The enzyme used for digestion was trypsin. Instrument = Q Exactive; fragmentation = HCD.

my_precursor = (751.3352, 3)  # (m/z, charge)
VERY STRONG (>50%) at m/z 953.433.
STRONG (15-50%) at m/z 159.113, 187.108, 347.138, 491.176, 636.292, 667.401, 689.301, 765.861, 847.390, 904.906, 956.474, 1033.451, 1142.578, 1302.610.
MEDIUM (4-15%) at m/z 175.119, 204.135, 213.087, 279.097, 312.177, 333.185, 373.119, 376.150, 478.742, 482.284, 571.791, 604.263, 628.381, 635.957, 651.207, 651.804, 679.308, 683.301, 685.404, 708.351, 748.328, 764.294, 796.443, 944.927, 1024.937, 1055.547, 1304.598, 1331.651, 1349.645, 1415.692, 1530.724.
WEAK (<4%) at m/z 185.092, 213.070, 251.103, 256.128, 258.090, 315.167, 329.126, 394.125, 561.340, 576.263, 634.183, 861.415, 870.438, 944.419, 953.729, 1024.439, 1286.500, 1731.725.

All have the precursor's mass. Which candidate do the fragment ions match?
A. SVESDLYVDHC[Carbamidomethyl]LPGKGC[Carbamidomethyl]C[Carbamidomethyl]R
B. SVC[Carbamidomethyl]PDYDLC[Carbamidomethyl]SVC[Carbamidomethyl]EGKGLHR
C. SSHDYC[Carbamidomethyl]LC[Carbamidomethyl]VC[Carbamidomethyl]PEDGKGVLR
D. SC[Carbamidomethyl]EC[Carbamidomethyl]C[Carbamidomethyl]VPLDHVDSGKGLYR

B, which is SVC[Carbamidomethyl]PDYDLC[Carbamidomethyl]SVC[Carbamidomethyl]EGKGLHR.

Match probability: 99%
Fragment matches:
159.113	a2
175.119	y1
185.092	int. PD-CO
187.108	b2
213.087	int. PD
251.103	int. DY-CO
258.090	int. C[Carbamidomethyl]P
279.097	int. DY
312.177	y2
315.167	int. EGK
329.126	b3-H2O
347.138	b3
373.119	int. C[Carbamidomethyl]PD
376.150	int. PDY
394.125	int. DYD
478.742	y8++
482.284	y4
491.176	int. PDYD
571.791	y10++
604.263	int. PDYDL
635.957	y16+++
636.292	y16+++ M+1
651.804	y11++
667.401	y6
689.301	y17+++
708.351	y12++
764.294	int. PDYDLC[Carbamidomethyl]
765.861	y13++
796.443	y7
847.390	y14++
904.906	y15++
944.419	y16-H2O++
944.927	y16-NH3++
953.433	y16++
956.474	y8
1024.439	y17-H2O++
1024.937	y17-NH3++
1033.451	y17++
1055.547	y9
1142.578	y10
1302.610	y11
1415.692	y12
1530.724	y13